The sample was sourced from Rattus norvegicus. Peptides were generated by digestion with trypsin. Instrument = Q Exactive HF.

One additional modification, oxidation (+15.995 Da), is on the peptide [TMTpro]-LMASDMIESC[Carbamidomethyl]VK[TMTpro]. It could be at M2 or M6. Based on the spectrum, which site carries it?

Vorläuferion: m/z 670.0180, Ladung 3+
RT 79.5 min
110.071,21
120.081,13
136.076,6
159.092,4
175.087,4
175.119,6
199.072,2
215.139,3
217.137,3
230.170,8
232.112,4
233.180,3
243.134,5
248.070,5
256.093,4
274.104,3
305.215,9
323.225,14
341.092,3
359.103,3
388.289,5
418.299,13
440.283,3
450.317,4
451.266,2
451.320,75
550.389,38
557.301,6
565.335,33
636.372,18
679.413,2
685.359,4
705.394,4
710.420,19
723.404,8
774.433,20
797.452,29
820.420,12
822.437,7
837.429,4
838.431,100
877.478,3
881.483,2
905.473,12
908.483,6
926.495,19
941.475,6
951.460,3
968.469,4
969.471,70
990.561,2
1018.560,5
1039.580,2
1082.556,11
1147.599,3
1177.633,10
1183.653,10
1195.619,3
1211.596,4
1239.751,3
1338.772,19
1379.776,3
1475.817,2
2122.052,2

Position of the modification: M2. Written out: [TMTpro]-LM[Oxidation]ASDMIESC[Carbamidomethyl]VK[TMTpro]. The assignment to M2 agrees with b2+ at 565.335, b3+ at 636.372 and b5+ at 838.431, while the assignment to M6 does not.

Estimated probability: 99%
What each peak is: b5+ at 838.431, y1+ at 451.320, b6+ at 969.471, y2+ at 550.389, b2+ at 565.335, y4+ at 797.452, b5-CH4SO+ at 774.433, y3+ at 710.420, y5+ at 926.495, b3+ at 636.372, b1+ at 418.299, b6-CH4SO+ at 905.473, b5-H2O+ at 820.420, b7+ at 1082.556, intact tag at 305.215, b4+ at 723.404, y5-H2O+ at 908.483, a6+ at 941.475, internal-IE at 243.134, internal-SC[Carbamidomethyl] at 248.070, b7-CH4SO+ at 1018.560, internal-ASD-H2O at 256.093, b4-H2O+ at 705.394, b8+ at 1211.596, b8-CH4SO+ at 1147.599, b6-H2O+ at 951.460, internal-ASD at 274.104, internal-IE-CO at 215.139, y6+ at 1039.580